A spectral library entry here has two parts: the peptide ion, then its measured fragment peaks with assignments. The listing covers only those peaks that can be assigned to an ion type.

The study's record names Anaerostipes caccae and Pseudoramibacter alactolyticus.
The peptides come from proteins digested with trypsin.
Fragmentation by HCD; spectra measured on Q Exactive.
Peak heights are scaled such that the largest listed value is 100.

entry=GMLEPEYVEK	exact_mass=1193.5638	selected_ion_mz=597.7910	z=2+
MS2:
84.045 [16.9] Imm-E-H2O
84.081 [24.3] Imm-K-NH3
86.097 [100.0] Imm-L/I
102.055 [12.8] Imm-E
104.054 [5.4] Imm-M
129.102 [33.8] y1-H2O
130.086 [10.5] y1-NH3
136.076 [35.8] Imm-Y
147.113 [15.6] y1
161.074 [30.9] a2
189.069 [38.7] b2
199.108 [4.8] internal EP-CO
215.139 [16.7] internal LE-CO
227.102 [9.6] internal EP
243.134 [16.8] internal LE
258.145 [5.3] y2-H2O
276.156 [7.3] y2
293.111 [3.6] internal EY
302.155 [13.4] b3
375.223 [8.7] y3
382.695 [13.2] y6++
390.165 [18.2] internal PEY
489.231 [6.7] internal PEYV
538.288 [9.5] y4
667.326 [6.2] y5
764.382 [54.5] y6
875.405 [9.7] y7-H2O
//
Posterior probability: 99%

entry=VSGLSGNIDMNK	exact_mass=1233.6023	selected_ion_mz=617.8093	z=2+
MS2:
86.097 [80.4] Imm-L/I
87.056 [9.2] Imm-N
104.053 [3.5] Imm-M
129.102 [36.5] y1-H2O
130.086 [4.9] y1-NH3
143.118 [30.1] internal GL-CO
145.060 [9.4] internal SG
147.113 [14.8] y1
159.113 [49.8] a2
169.097 [11.2] b2-H2O
171.113 [13.6] internal GL
172.071 [3.5] internal GN
173.129 [5.0] internal LS-CO
187.107 [47.8] b2
201.123 [20.2] internal LS
226.118 [73.5] b3-H2O
228.134 [5.3] internal NI
229.118 [3.5] internal ID
240.134 [5.3] internal SGL-H2O
244.128 [40.4] b3
247.073 [3.8] internal DM
258.144 [16.9] internal SGL
259.103 [11.4] internal SGN
261.155 [27.1] y2
329.217 [21.6] a4
343.161 [4.7] internal NID
345.176 [6.6] internal SGLS
357.211 [4.2] b4
375.168 [5.4] y3-NH3
392.195 [23.9] y3
426.231 [4.7] b5-H2O
507.224 [34.9] y4
620.303 [14.1] y5
734.342 [9.3] y6
791.370 [46.1] y7
860.386 [4.8] y8-H2O
861.368 [7.6] y8-NH3
878.402 [100.0] y8
1048.507 [40.9] y10
1117.523 [7.6] y11-H2O
1135.543 [34.8] y11
//
Posterior probability: 99%